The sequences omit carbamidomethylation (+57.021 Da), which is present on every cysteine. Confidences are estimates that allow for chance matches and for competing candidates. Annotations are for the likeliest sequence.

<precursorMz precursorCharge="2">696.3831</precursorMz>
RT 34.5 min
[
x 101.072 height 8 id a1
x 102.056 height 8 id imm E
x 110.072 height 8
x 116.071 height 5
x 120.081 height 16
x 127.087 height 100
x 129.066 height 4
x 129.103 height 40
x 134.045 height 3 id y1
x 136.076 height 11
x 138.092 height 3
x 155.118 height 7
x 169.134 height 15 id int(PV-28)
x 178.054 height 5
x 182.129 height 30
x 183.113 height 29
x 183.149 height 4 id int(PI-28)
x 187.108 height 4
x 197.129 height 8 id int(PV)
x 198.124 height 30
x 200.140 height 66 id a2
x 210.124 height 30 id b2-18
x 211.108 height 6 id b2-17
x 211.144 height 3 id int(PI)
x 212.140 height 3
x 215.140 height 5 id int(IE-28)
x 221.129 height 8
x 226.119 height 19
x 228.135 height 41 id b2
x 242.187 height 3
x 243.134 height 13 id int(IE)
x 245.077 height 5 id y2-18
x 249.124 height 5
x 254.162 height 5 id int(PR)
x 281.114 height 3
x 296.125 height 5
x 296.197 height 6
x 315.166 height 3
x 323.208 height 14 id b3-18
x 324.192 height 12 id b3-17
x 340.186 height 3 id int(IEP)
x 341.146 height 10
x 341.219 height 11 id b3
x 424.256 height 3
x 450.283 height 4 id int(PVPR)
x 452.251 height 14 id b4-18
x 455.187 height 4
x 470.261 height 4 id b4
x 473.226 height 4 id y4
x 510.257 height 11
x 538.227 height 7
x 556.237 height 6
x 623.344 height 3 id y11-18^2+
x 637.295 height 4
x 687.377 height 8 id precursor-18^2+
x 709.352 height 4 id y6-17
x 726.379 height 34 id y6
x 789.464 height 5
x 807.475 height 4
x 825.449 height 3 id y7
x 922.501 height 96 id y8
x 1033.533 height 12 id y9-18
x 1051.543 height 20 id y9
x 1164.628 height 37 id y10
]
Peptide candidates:
1. QVIEPVPRPIED (99%)
Modified residues: none
Formula: C62H102N16O20
Neutral mass: 1390.752 Da

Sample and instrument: Sample: Macrostomum lignano. Experimental condition: strain: DV1; material: tail tissue; extract: deglycosylated. Digest: Lys-N. Fragmentation was carried out by HCD, with Q Exactive as the instrument.